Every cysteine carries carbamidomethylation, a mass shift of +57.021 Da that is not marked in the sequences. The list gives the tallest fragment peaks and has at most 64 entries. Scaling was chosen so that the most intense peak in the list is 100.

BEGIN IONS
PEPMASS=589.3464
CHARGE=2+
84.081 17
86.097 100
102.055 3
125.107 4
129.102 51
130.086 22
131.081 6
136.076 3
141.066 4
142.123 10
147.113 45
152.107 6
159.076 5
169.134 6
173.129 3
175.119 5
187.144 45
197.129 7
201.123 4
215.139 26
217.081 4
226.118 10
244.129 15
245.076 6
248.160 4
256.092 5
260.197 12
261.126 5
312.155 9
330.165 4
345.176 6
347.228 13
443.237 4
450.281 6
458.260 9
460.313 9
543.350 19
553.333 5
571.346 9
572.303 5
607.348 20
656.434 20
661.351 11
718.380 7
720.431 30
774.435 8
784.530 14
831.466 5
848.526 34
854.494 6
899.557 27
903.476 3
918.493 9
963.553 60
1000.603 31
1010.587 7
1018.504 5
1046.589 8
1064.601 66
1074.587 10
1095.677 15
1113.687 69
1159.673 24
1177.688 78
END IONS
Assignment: LTDKIM[+15.9949]LSIK - firm
PTMs: oxidation on M6
Explained intensity: 78%
Bonds covered: 9 of 9
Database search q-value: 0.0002
From protein: DUF432 domain-containing protein (NCAV_1319, A0A2K5AS74)
Position in protein: 23-32
Organism: Candidatus Nitrosocaldus
Interpreted peaks: 84.081 is immonium K-NH3 | 86.097 is immonium L/I | 129.102 is y1-H2O+ | 130.086 is y1-NH3+ | 147.113 is y1+ | 173.129 is internal LS-CO | 187.144 is a2+ | 197.129 is b2-H2O+ | 201.123 is internal LS | 215.139 is b2+ | 217.081 is internal TD | 244.129 is internal DK | 260.197 is y2+ | 261.126 is internal IM[+15.9949] | 312.155 is b3-H2O+ | 330.165 is b3+ | 345.176 is internal TDK | 347.228 is y3+ | 458.260 is b4+ | 460.313 is y4+ | 543.350 is a5+ | 553.333 is b5-H2O+ | 571.346 is b5+ | 607.348 is y5+ | 656.434 is y6-CH4SO+ | 718.380 is b6+ | 720.431 is y6+ | 784.530 is y7-CH4SO+ | 831.466 is b7+ | 848.526 is y7+ | 854.494 is b8-CH4SO+ | 899.557 is y8-CH4SO+ | 918.493 is b8+ | 963.553 is y8+ | 1000.603 is y9-CH4SO+ | 1046.589 is y9-H2O+ | 1064.601 is y9+ | 1177.688 is precursor+

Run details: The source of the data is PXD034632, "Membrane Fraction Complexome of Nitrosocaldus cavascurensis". Sample source (organism): Candidatus Nitrosocaldus cavascurensis. The sample: material: cell membrane fraction; medium: freshwater medium with 1 mM ammonium chloride and 1 mM pyruvate; setting: bioreactor batch culture at 68 °C, pH 7.0; extract: n-dodecyl-beta-D-maltoside solubilized membrane proteins, blue-native PAGE gel bands. Digestion enzyme: trypsin. The peptides were measured on Q Exactive HF. Fragment m/z values are singly charged equivalents where a charge could be assigned, and as recorded otherwise.